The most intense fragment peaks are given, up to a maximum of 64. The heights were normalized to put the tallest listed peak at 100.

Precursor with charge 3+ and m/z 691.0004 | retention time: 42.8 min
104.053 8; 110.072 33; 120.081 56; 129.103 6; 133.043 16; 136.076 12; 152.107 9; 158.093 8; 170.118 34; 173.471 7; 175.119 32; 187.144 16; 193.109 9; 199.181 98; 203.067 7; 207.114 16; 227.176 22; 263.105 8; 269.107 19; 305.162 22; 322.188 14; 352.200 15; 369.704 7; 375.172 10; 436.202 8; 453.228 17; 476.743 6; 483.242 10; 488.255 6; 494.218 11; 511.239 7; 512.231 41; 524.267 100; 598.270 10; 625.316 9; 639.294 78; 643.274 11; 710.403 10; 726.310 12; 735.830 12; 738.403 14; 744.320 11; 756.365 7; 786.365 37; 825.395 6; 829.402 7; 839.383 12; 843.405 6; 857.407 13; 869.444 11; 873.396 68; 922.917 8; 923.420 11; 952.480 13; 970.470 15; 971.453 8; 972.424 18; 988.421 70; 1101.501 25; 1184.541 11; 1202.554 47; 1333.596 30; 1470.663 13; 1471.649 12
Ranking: {"LLC[Carbamidomethyl]K[hydroxyisobutyryl]HMTLDSFDAMFR": "fairly confident, 90%"}
Calculated mass: 2069.9737 Da | Intensity explained: 80% | Bond coverage: 13 of 15 | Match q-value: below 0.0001 | Source protein: Cytoplasmic FMR1-interacting protein 2 (Cyfip2, Q5SQX6) | Protein positions: 810-825 | Taxon: Mus musculus | Observed mass: 2069.979 Da | Residues whose order the peaks leave open: C3-K4
Matched peaks: 175.119 [y1], 322.188 [y2], 453.228 [y3], 524.267 [y4], 639.294 [y5], 786.365 [y6], 873.396 [y7], 988.421 [y8], 1101.501 [y9], 1202.554 [y10], 1333.596 [y11], 1470.663 [y12], 735.830 [y12++], 922.917 [y14++], 227.176 [b2], 738.403 [b5], 369.704 [b5++], 869.444 [b6], 158.093 [y1-NH3], 305.162 [y2-NH3], 436.202 [y3-NH3], 1184.541 [y10-H2O], 952.480 [b7-H2O], 476.743 [b7-H2O++], 199.181 [a2], 710.403 [a5], 203.067 [internal DS], 263.105 [internal FD], 269.107 [internal HM], 352.200 [internal K[hydroxyisobutyryl]H], 375.172 [internal C[Carbamidomethyl]K[hydroxyisobutyryl]], 483.242 [internal K[hydroxyisobutyryl]HM], 488.255 [internal LC[Carbamidomethyl]K[hydroxyisobutyryl]], 512.231 [internal C[Carbamidomethyl]K[hydroxyisobutyryl]H], 625.316 [internal LC[Carbamidomethyl]K[hydroxyisobutyryl]H], 643.274 [internal C[Carbamidomethyl]K[hydroxyisobutyryl]HM], 104.053 [imm. M], 110.072 [imm. H], 120.081 [imm. F], 133.043 [imm. C(cam)], 923.420 [y14++ iso1]

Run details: Source organism: Mus musculus. Protein digestion was performed with trypsin. Instrument and fragmentation method: Q Exactive Plus, HCD.